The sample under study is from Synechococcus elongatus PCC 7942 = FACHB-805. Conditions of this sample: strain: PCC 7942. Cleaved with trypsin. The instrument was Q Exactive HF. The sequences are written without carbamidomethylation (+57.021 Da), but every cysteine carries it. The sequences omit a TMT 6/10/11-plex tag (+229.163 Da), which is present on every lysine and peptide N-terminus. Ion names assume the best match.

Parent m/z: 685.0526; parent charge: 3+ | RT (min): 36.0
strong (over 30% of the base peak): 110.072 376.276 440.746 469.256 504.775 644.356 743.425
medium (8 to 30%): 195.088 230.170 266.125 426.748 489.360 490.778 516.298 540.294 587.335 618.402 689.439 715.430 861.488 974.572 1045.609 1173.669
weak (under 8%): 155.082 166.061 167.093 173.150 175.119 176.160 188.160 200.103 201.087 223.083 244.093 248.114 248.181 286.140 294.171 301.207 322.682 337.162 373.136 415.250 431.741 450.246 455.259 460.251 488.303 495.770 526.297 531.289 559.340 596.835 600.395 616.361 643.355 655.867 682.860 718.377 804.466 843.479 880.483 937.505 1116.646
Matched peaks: 110.07: Imm-H, 167.09: internal HG-CO, 195.09: internal HG, 200.10: internal GAA, 201.09: internal AE, 230.17: tag ion, 244.09: internal GDA, 266.13: internal HGA, 286.14: internal LGD, 301.21: b1, 337.16: internal HGAA, 373.14: internal GDAE, 376.28: y1, 415.25: b2, 431.74: b7-H2O++, 440.75: b7++, 460.25: b8-H2O++, 469.26: b8++, 488.30: a3, 489.36: y2, 495.77: b9-H2O++, 504.78: b9++, 516.30: b3, 531.29: b10-H2O++, 540.29: b10++, 559.34: a4, 587.34: b4, 596.84: b11++, 600.40: y3-H2O, 616.36: a5, 618.40: y3, 644.36: b5, 655.87: y11++, 682.86: b13++, 689.44: y4, 715.43: a6, 718.38: b14++, 743.43: b6, 804.47: y5, 843.48: y6-H2O, 861.49: y6, 880.48: b7, 937.51: b8, 974.57: y7, 1045.61: y8, 1116.65: y9, 1173.67: y10
Candidate: ANTAGVHGAALGDAEIK - firm, 99%
Modifications: only the fixed ones; Formula: C83[13C]8H151N23[15N]2O28; Calculated monoisotopic mass: 2052.1369 Da; Cleavages seen: 16 of 16; Protein match: Transketolase (Synpcc7942_0538, Q31QU9); Location: 262-278